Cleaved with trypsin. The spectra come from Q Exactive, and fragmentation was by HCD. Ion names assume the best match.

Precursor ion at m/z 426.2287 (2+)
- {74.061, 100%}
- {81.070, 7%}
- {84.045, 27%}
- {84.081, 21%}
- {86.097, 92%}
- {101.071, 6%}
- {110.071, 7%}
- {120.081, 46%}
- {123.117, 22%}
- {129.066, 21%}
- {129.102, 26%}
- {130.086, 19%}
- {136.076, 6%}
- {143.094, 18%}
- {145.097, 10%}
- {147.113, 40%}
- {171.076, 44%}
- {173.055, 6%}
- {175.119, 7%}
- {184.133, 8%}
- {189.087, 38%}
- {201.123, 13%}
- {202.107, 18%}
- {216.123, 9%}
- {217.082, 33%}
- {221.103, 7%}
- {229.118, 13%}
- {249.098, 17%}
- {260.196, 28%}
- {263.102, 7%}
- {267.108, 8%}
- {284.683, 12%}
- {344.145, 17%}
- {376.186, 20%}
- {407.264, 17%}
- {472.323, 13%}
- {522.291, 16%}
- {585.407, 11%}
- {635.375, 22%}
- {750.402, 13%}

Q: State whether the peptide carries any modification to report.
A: No, none.

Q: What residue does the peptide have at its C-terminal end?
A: It is lysine (K).

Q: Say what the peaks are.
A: y1 147.113, y2 260.196, y3 407.264, y4 522.291, y5 635.375, y6 750.402, b2 217.082, y1-H2O 129.102, y1-NH3 130.086, a1 74.061, a2 189.087, int DL-CO 201.123, int DL 229.118, int DF 263.102, int DLD 344.145, int LDF 376.186, immonium K-NH3 84.081, immonium L/I 86.097, immonium F 120.081

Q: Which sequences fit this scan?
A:
1. TDLDFLK [confident, 99%]